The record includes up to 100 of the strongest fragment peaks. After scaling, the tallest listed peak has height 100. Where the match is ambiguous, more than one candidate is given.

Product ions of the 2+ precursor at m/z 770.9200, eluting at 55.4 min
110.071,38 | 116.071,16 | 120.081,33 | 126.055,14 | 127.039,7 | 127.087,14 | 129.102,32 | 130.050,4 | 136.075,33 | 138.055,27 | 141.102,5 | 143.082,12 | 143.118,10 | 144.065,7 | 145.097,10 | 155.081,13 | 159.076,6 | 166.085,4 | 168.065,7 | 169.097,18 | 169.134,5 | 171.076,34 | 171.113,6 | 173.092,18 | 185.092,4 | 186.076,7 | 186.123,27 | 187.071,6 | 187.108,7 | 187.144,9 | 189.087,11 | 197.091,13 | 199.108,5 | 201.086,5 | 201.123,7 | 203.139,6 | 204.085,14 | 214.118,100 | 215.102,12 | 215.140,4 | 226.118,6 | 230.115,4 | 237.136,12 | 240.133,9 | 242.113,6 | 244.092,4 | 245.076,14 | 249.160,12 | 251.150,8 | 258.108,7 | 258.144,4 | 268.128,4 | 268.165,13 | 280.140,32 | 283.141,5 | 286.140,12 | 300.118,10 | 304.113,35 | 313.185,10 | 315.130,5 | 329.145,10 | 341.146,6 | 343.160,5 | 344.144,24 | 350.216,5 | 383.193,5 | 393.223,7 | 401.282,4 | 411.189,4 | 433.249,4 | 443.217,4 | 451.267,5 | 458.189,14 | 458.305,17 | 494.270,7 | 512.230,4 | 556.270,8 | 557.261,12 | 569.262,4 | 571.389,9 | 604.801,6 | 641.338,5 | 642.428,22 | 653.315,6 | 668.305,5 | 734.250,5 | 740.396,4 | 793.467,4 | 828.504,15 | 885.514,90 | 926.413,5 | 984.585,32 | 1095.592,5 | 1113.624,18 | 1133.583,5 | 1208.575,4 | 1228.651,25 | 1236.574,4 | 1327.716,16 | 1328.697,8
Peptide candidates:
1. VNVDEVGGEALGRLL: high, 99%
Share of listed intensity explained: 40%
Bond coverage: 10 of 14
Protein match: Hemoglobin subunit beta (HBB, P68871)
Protein positions: 19-33
Taxon: Homo sapiens
Measured neutral mass: 1539.825 Da
Assignments: 186.123: a2, 197.091: b2-NH3, 214.118: b2, 244.092: GGE internal, 258.108: GEA internal, 268.128: EVG-H2O internal, 286.140: EVG internal, 313.185: b3, 315.130: GGEA internal, 329.145: NVD internal, 343.160: EVGG internal, 344.144: VDE internal, 401.282: y3, 411.189: b4-NH3, 458.189: NVDE internal, 458.305: y4, 557.261: b5, 571.389: y5, 642.428: y6, 828.504: y8, 885.514: y9, 984.585: y10, 1113.624: y11, 1228.651: y12, 1327.716: y13

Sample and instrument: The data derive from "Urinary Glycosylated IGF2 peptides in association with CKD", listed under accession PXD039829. Taxonomy: Homo sapiens. Urine from two healthy volunteers and eight chronic kidney disease patients was analysed by CE-MS/MS to identify naturally occurring O-linked glycopeptides, mainly from IGF2. The design is a small discovery set, with associations tested in a separate large urinary peptide database. Enzyme: none (no digestion step).